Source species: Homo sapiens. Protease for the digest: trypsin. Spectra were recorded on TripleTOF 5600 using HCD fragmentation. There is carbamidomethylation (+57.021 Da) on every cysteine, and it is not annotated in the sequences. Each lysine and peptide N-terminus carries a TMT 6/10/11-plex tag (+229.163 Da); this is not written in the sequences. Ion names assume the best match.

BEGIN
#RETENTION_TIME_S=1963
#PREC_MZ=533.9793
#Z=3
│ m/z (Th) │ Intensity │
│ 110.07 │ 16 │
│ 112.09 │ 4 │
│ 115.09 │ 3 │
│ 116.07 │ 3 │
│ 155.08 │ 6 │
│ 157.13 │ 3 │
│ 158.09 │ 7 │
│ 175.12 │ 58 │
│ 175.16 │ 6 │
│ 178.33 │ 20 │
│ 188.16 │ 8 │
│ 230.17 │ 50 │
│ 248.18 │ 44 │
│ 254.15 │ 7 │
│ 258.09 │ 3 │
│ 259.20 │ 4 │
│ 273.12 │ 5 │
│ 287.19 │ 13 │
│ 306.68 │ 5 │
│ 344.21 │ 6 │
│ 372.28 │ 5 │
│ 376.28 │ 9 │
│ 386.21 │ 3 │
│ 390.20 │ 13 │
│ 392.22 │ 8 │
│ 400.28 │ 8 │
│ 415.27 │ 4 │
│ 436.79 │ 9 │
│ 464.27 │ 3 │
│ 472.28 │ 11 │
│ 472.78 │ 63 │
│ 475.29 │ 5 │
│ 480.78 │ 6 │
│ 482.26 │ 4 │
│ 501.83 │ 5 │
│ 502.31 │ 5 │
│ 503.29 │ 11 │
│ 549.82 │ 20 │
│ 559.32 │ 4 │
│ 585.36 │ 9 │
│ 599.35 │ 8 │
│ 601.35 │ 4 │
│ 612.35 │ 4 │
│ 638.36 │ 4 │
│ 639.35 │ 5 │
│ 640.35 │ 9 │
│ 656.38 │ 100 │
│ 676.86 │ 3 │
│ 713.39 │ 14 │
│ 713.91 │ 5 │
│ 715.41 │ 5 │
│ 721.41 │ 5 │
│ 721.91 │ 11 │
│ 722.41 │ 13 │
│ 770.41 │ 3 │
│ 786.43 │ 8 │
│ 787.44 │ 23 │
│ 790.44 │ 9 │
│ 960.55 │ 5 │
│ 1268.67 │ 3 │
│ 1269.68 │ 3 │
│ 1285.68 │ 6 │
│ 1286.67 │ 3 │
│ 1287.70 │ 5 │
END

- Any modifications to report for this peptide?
  No modifications to list.

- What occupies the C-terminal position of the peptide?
  Arginine, R.

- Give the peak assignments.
  175.12: y1 +R, 559.32: y5, 656.38: y6 +P, 386.21: y7++ +D, 344.21: b1 +N, 472.28: b2 +Q, 415.27: b3++ +K, 472.78: b4++ +D, 549.82: b6++ +PG, 599.35: b7++ +V, 158.09: y1-NH3, 273.12: y2-NH3, 638.36: y6-H2O, 639.35: y6-NH3, 464.27: b4-NH3++, 155.08: internal PG, 254.15: internal PGV, 482.26: internal PGVLD, 601.35: internal QKD, 112.09: immonium R-NH3, 230.17: whole tag

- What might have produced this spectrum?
  NQKDPGVLDR
Match confidence: confident, 99%

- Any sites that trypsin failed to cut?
  1; cleavage was missed after K3.

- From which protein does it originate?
  Protein S100-A11 (S100A11, P31949), residues 53 to 62.